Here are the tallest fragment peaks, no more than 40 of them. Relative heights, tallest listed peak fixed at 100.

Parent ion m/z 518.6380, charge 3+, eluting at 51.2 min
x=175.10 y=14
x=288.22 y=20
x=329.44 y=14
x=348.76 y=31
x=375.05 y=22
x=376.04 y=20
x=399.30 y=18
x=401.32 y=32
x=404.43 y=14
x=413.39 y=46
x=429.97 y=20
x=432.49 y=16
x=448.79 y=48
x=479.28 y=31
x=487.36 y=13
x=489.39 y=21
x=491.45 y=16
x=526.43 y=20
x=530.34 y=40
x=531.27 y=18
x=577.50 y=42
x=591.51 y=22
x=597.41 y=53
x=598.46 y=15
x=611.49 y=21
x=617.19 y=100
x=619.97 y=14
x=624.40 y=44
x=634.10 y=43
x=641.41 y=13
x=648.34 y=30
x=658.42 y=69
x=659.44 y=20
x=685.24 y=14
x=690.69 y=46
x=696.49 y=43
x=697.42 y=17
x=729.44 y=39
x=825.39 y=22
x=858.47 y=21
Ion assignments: 175.10 is y1 +R; 288.22 is y2 +L; 401.32 is y3 +I; 530.34 is y4 +E; 658.42 is y5 +Q; 729.44 is y6 +A; 858.47 is y7 +E; 429.97 is y7^2; 479.28 is y8^2 +V; 526.43 is b4; 597.41 is b5 +A; 696.49 is b6 +V; 348.76 is b6^2; 825.39 is b7 +E; 413.39 is b7^2; 448.79 is b8^2 +A; 577.50 is b10^2 +QE; 634.10 is b11^2 +I; 690.69 is b12^2 +L; 641.41 is y5-17; 404.43 is b7-18^2; 531.27 is y4 isotope; 598.46 is b5 isotope; 659.44 is y5 isotope; 697.42 is b6 isotope
Peptide candidates:
* K(+27.99)KQIAVEAQEILR | 35%
* KK(+27.99)QIAVEAQEILR | 30%
* (+27.99)-KKQIAVEAQEILR | 25%
Too few site-determining ions to place the modification firmly.

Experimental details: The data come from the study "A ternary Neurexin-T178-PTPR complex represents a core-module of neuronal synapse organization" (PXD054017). Species listed for the study: Mus musculus and Rattus norvegicus. Conditions of this sample: material: brain membrane fraction; treatment: affinity purification with anti-TAFA2; method: Orbitrap Elite, CID top10. Proteolytic enzyme: trypsin. Fragmentation used: CID. MS2 resolution: low (0.5 m/z tolerance).